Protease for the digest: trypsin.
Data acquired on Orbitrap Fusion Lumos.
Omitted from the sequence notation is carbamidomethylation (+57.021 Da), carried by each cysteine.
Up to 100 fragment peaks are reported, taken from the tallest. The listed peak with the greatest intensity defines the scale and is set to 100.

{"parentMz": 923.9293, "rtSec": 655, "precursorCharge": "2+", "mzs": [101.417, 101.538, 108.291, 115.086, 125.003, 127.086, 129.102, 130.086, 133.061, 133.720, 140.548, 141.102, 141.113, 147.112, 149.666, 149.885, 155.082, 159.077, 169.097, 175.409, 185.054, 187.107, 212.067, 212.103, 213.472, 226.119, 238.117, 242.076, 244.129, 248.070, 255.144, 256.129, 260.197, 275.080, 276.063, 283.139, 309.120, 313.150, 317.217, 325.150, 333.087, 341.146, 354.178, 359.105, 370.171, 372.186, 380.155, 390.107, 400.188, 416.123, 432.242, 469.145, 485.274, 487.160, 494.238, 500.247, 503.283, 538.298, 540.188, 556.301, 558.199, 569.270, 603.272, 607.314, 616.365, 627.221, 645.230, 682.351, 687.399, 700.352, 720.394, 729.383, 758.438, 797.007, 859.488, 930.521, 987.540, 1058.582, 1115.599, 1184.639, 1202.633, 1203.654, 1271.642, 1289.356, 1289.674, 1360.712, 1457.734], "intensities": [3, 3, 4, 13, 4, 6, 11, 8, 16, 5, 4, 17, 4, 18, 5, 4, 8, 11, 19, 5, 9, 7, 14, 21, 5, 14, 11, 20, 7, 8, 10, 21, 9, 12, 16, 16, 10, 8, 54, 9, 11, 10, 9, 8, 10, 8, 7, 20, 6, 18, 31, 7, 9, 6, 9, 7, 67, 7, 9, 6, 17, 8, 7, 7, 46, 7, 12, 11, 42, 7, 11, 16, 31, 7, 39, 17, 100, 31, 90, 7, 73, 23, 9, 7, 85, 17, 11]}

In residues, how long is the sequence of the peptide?
Peptide length = 21 residues.

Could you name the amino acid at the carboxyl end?
The residue is lysine (K).

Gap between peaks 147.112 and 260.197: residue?
Gap of 113.085 observed, consistent with residue mass 113.084 for leucine or isoleucine (L/I).

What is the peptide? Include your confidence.
DCGGPASSGAGATAALADGLK [secure]

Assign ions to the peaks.
internal GP-CO: 127.086
y1-H2O: 129.102
y1-NH3: 130.086
internal PA-CO: 141.102
y1: 147.112
internal GP: 155.082
internal AS: 159.077
internal PA: 169.097
internal GGP: 212.103
internal GPA: 226.119
internal PAS-H2O: 238.117
internal ATA: 244.129
a2: 248.070
internal PAS: 256.129
y2: 260.197
internal CGG: 275.080
b2: 276.063
internal GGPA: 283.139
internal GPAS: 313.150
y3: 317.217
b3: 333.087
b4: 390.107
y4: 432.242
b5-H2O: 469.145
y5-H2O: 485.274
b5: 487.160
y5: 503.283
b6-H2O: 540.188
b6: 558.199
y6: 616.365
b7-H2O: 627.221
b7: 645.230
y7: 687.399
y17++: 729.383
y8: 758.438
y9: 859.488
y10: 930.521
y11: 987.540
y12: 1058.582
y13: 1115.599
y14-H2O: 1184.639
y14: 1202.633
y15-H2O: 1271.642
y15: 1289.674
y16: 1360.712
y17: 1457.734

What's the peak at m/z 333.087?
What appears at m/z 333.087 is b3, namely the first 3 residues (DCG), charge 1+.